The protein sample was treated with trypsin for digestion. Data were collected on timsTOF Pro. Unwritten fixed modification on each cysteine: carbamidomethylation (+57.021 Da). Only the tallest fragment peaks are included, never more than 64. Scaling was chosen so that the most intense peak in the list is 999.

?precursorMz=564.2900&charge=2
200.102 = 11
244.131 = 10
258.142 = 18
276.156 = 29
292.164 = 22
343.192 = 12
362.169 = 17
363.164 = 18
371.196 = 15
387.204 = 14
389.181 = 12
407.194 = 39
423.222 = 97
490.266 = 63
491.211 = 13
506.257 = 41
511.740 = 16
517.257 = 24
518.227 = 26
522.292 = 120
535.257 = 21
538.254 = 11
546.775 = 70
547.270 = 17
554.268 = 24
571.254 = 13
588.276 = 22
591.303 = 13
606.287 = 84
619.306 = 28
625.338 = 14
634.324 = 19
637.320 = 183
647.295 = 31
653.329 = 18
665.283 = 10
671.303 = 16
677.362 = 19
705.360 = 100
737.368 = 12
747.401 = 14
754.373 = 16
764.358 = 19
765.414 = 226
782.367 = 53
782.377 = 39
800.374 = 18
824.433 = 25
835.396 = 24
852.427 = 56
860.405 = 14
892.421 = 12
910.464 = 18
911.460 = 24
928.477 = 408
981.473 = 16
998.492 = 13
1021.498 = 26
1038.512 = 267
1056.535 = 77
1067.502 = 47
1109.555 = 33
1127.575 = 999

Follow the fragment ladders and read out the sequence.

The precursor's neutral mass is 1126.565 Da, given m/z 564.2900 and charge 2+.

y series, read from the C-terminus, beginning at water plus a proton (19.018):
y2 276.156: +257.138 = possibly E + K, or R + T
y3 423.222: +147.066 = F
y4 522.292: +99.070 = V
y5 637.320: +115.028 = D
y6 765.414: +128.094 = K
y7 928.477: +163.063 = Y
y8 1056.535: +128.058 = Q
Intact peptide (MH+) less the final y ion: 71.04 = A

The b ions, taken from the N-terminus, build up from a proton (1.007):
b2 200.102: +199.095 = possibly A + Q
b3 363.164: +163.062 = Y
b5 606.287: +243.123 = possibly D + K, or R + S
b6 705.360: +99.073 = V
b7 852.427: +147.067 = F
b8 981.473: +129.046 = E
From the end of the b ladder to the whole peptide (MH+, less water): 128.09 = K

Match: AQYKDVFEK, calculated mass 1126.566 Da.

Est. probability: 99%
Peak labels: b2 200.102 | int(KD) 244.131 | y2-H2O 258.142 | y2 276.156 | int(YK) 292.164 | int(DVF) 362.169 | b3 363.164 | int(YKD) 407.194 | y3 423.222 | int(KDVF) 490.266 | int(DVFE) 491.211 | int(YKDV) 506.257 | y4 522.292 | b5-H2O 588.276 | b5 606.287 | y5-H2O 619.306 | y5 637.320 | a6 677.362 | b6 705.360 | y6-H2O 747.401 | y6 765.414 | a7 824.433 | b7-NH3 835.396 | b7 852.427 | y7-H2O 910.464 | y7-NH3 911.460 | y7 928.477 | b8 981.473 | y8-H2O 1038.512 | y8 1056.535 | prec 1127.575